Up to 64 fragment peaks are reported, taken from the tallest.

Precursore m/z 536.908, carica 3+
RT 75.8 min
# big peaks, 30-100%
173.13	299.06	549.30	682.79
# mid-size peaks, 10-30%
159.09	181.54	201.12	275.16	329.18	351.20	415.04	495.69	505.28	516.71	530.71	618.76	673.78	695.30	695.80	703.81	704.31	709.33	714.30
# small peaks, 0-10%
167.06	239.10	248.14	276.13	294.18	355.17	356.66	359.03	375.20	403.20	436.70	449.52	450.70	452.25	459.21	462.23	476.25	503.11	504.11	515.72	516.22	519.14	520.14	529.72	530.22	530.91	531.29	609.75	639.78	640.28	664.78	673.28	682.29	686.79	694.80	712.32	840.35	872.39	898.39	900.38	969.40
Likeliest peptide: SIQFVDWC[+57.0215]PTGFK, carrying an aluminium ion in place of three protons (+23.958 Da) at an undetermined site [high]
Annotated peaks:
imm(W): 159.09
a2: 173.13
b2: 201.12
internal QF-CO: 248.14
y5++: 275.16
internal QF: 276.13
y2: 294.18
b3: 329.18
y3: 351.20
y6++: 355.17
internal QFV: 375.20
internal PTGF: 403.20
y4: 452.25
b4: 476.25
precursor-H2O+++: 530.91
y5-H2O: 531.29
y5: 549.30
y11-H2O++: 695.80
y6: 709.33
b6: 714.30
a7: 872.39
b7: 900.38

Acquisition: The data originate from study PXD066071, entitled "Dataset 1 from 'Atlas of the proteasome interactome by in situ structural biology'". Organism of origin: Homo sapiens. Conditions of this sample: treatment: in situ SDA crosslinking with UV; fraction: SEC fraction 10. The protease used was trypsin. Mass spectrometer used: Orbitrap Eclipse.